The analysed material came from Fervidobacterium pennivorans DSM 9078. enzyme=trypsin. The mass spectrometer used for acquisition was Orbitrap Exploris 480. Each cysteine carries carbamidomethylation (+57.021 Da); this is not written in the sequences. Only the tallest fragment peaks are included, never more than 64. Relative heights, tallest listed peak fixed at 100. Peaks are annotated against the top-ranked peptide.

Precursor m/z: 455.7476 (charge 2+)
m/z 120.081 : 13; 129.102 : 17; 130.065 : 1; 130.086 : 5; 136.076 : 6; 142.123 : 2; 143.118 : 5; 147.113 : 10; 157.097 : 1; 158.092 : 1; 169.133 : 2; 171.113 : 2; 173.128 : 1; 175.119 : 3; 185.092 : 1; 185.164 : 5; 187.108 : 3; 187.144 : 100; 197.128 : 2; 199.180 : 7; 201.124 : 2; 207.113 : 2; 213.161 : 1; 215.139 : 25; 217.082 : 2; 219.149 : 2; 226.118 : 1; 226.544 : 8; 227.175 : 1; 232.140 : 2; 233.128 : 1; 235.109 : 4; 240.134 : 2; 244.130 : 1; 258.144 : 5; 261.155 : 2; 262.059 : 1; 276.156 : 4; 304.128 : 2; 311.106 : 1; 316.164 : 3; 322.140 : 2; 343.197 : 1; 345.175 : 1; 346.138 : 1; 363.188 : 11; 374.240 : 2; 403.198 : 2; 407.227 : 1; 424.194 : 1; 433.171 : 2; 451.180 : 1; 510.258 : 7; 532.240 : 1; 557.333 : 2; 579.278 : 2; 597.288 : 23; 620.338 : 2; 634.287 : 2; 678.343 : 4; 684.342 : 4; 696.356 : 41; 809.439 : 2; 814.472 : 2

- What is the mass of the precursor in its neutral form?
  (m/z − 1.00728) × 2 = 909.481 Da.

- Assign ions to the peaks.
  120.08 (imm. F); 129.10 (y1-H2O); 130.09 (y1-NH3); 147.11 (y1); 185.16 (int(LV-CO)); 187.11 (int(VS)); 187.14 (a2); 197.13 (b2-H2O); 207.11 (int(SF-CO)); 213.16 (int(LV)); 215.14 (b2); 217.08 (int(SE)); 235.11 (int(SF)); 258.14 (y2-H2O); 276.16 (y2); 304.13 (int(SFS-H2O)); 322.14 (int(SFS)); 345.18 (y3-H2O); 363.19 (y3); 451.18 (int(SFSE)); 510.26 (y4); 579.28 (y5-H2O); 597.29 (y5); 678.34 (y6-H2O); 696.36 (y6); 809.44 (y7)

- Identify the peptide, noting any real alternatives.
  TLVSFSEK [0.99]

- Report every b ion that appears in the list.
  b2.

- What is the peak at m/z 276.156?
  Ion y2 is the peak at m/z 276.156: the last 2 residues (EK), charge 1+.